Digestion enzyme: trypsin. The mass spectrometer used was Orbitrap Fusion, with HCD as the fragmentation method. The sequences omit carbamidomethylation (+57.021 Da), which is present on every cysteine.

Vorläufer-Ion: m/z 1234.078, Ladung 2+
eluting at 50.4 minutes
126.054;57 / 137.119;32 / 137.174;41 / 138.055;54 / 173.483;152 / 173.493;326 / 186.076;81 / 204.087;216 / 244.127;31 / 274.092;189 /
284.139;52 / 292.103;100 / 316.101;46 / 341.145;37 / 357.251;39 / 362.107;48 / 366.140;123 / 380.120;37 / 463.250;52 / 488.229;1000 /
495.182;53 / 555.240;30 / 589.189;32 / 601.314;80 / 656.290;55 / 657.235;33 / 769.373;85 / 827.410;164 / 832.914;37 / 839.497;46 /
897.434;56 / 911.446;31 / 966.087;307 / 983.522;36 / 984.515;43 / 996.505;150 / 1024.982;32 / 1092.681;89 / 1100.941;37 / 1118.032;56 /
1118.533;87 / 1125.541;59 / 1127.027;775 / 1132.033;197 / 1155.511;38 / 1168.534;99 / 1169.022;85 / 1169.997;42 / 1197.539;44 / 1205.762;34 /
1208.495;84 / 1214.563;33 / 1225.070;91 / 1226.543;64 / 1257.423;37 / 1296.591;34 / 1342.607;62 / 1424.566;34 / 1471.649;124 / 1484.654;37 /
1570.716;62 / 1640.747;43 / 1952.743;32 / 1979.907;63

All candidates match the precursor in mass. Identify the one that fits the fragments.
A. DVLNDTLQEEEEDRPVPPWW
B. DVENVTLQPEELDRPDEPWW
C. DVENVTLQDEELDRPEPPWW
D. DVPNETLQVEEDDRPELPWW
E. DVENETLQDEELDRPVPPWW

Choice D (DVPNETLQVEEDDRPELPWW).

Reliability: confident
Interpreted peaks: 488.229 = y3 | 1127.027 = y18^2 | 1132.033 = b19^2 | 827.410 = y6 | 996.505 = b9 | 1471.649 = y11 | 1225.070 = p-H2O^2 | 1118.533 = y18-H2O^2 13C | 769.373 = b7 | 601.314 = y4 | 1979.907 = b17 | 1570.716 = y12 | 1342.607 = y10 | 1125.541 = b10 | 1118.032 = y18-H2O^2 | 897.434 = b8 | 656.290 = b6 | 284.139 = internal PW | 1640.747 = b14 | 341.145 = internal PNE | 1484.654 = b13 | 983.522 = y7 | 555.240 = b5